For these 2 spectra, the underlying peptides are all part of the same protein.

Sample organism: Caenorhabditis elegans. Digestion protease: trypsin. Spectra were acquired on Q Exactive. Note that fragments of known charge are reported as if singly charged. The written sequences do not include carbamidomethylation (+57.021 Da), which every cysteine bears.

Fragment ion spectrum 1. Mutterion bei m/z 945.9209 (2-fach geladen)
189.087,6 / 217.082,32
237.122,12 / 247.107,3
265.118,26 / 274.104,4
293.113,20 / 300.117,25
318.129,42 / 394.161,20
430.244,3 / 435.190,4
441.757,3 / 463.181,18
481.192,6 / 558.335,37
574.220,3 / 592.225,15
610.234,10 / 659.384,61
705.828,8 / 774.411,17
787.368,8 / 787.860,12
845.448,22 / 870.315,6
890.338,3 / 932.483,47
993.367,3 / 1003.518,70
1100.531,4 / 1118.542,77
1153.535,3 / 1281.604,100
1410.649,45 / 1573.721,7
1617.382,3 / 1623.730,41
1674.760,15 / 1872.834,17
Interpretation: SETYEYDASADTPASRK
Match probability: 0.99
Peak annotations: a2 189.09, b2 217.08, internal TY-28 237.12, internal TY-18 247.11, internal TY 265.12, internal DAS 274.10, internal YE 293.11, b3-18 300.12, b3 318.13, internal ETY 394.16, b4-18 463.18, b4 481.19, y5 558.34, b5-18 592.23, b5 610.23, y6 659.38, y13^2 705.83, y7 774.41, y14^2 787.37, y8 845.45, b7-18 870.32, y9 932.48, y10 1003.52, y11-18 1100.53, y11 1118.54, y12 1281.60, y13 1410.65, y14 1573.72, y15 1674.76

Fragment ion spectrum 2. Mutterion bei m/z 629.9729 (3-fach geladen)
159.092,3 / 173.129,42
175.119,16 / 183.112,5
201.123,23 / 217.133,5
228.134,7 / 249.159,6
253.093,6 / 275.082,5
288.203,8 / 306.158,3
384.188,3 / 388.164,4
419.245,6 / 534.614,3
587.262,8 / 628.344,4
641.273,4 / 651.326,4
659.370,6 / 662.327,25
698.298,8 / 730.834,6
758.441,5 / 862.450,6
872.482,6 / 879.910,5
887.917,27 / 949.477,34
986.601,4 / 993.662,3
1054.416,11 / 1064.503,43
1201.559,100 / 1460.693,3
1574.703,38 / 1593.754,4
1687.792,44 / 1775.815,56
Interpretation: LSLNCVHDSSINELMR
Match probability: 0.99
Peak annotations: a2 173.13, y1 175.12, b2-18 183.11, b2 201.12, internal LN 228.13, internal HD 253.09, internal NC 275.08, y2 306.16, internal LNC 388.16, y3 419.25, y5 662.33, y12^2 730.83, y7 862.45, y15^2 887.92, y8 949.48, y9 1064.50, y10 1201.56, y13 1574.70, y14 1687.79

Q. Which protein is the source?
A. Nop domain-containing protein (nol-58, O45012).

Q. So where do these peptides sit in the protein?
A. LSLNCVHDSSINELMR (101-116), SETYEYDASADTPASRK (420-436).

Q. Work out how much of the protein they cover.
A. 33 of its 487 residues (7%).